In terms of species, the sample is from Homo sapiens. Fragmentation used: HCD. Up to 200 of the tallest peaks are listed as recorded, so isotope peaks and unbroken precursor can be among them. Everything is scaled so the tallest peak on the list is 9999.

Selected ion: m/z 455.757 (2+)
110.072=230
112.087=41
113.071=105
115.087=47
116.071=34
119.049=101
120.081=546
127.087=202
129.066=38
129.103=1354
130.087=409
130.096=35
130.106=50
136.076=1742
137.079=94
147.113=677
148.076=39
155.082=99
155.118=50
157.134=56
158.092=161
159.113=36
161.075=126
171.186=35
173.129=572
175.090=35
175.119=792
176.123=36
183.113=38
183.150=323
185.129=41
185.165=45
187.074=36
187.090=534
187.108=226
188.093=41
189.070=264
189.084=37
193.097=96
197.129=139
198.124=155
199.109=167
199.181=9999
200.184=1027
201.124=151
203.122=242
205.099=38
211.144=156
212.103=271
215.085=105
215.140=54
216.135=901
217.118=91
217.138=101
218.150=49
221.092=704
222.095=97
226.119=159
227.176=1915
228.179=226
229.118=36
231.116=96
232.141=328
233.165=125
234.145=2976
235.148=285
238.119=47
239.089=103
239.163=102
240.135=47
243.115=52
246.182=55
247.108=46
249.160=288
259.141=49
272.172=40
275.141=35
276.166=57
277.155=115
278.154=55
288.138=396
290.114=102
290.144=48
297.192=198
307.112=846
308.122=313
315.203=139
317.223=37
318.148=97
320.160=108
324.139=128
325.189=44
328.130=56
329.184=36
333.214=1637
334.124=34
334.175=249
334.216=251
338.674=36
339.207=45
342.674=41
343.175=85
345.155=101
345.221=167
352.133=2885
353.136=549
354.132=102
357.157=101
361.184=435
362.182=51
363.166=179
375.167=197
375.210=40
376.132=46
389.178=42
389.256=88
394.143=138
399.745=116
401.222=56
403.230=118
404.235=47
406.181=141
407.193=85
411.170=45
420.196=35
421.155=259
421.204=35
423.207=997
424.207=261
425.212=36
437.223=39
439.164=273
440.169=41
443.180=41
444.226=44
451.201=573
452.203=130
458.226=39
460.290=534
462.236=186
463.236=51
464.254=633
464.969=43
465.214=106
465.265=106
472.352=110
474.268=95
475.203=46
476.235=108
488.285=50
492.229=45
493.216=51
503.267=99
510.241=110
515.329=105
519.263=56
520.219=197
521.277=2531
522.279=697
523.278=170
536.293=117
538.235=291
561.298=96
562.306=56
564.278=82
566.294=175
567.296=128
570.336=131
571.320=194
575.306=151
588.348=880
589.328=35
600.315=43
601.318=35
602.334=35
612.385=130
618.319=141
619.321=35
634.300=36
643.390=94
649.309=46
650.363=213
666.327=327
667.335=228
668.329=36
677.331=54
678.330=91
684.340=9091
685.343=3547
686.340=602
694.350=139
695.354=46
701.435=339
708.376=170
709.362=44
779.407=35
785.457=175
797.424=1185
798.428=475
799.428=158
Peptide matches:
1. LLYGMVSK - 0.99
Elemental formula: C42H71N9O11S | Theoretical neutral mass: 909.4994 Da | Matched intensity: 72% | Cleavages seen: 7 of 7 | Species: Homo sapiens | Stretches of unproven order: none
Assigned peaks:
a2: 199.181
y6: 684.340
y6+i: 685.343
y2: 234.145
internal-YGM: 352.133
y5: 521.277
b2: 227.176
Y immonium: 136.076
y3: 333.214
y1-H2O: 129.103
y7: 797.424
a2+i: 200.184
y2-H2O: 216.135
internal-YG: 221.092
y5+i: 522.279
y1: 147.113
y4: 464.254
y6+2i: 686.340
internal-YGMV: 451.201
internal-YGM+i: 353.136
y7+i: 798.428
y1-NH3: 130.087
internal-GMV: 288.138
y6-H2O: 666.327
internal-LY-CO: 249.160
y2+i: 235.148
internal-GM: 189.070
y3+i: 334.216
internal-LYG: 334.175
internal-MV-CO: 203.122
y6-H2O+i: 667.335
b2+i: 228.179
internal-VS: 187.108
y5+2i: 523.278
y7+2i: 799.428
y3-H2O: 315.203
internal-YGMV+i: 452.203
internal-GM-CO: 161.075
internal-LY: 277.155
internal-LYGM: 465.214
y2-H2O+i: 217.138
y5-H2O: 503.267
internal-YG+i: 222.095
internal-MVS: 318.148
internal-YG-CO: 193.097
internal-MV: 231.116
Y immonium+i: 137.079
y2-NH3: 217.118
y1-H2O+i: 130.106
y6^2: 342.674
internal-VS-CO: 159.113
y7-H2O: 779.407